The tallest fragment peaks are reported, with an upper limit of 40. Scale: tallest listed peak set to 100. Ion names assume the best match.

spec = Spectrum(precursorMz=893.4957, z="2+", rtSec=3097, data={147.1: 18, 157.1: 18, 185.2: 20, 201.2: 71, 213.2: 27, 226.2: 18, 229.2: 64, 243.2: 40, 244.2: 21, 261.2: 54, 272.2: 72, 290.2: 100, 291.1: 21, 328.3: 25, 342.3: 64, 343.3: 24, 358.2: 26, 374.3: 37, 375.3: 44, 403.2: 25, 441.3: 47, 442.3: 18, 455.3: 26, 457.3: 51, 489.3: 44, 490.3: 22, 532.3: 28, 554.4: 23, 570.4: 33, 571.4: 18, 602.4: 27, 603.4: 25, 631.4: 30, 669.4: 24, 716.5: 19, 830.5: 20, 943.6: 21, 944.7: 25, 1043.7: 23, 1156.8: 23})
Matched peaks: 290.2 [b3]; 272.2 [b3-H2O]; 261.2 [y2]; 375.3 [a4]; 489.3 [y4]; 243.2 [y2-H2O]; 374.3 [y3]; 631.4 [b6]; 532.3 [b5]; 602.4 [y5]; 403.2 [b4]; 943.6 [y8]; 830.5 [y7]; 716.5 [a7]; 147.1 [y1 or a2]; 157.1 [b2-H2O]
Top candidate: SSDIEVLVLDILDINK
Est. probability: 0.99
Precursor error: -0.2 ppm | Share of listed intensity explained: 45% | Bonds covered: 10 of 15 | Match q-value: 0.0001 | Protein: Dehydrogenase/reductase SDR family member 7 (411863, A0A7M7R794) | Protein positions: 99-114 | Protein's organism: Apis mellifera | Precursor neutral mass: 1784.977 Da | Residues whose order the peaks leave open: S1-D3, L7-V8, D10-I11, N15-K16

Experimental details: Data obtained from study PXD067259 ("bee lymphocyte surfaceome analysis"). Sample source (organism): Apis mellifera. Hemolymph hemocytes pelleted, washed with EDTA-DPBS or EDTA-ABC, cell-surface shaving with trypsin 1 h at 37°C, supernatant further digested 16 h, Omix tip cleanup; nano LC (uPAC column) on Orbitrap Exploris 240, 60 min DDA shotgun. Recorded for this sample: material: hemocytes; extract: cell-surface tryptic shaving peptides. The digestion used trypsin. Instrument and fragmentation method: Orbitrap Exploris 240, HCD. Low-resolution MS/MS; allow 0.5 m/z on fragment masses.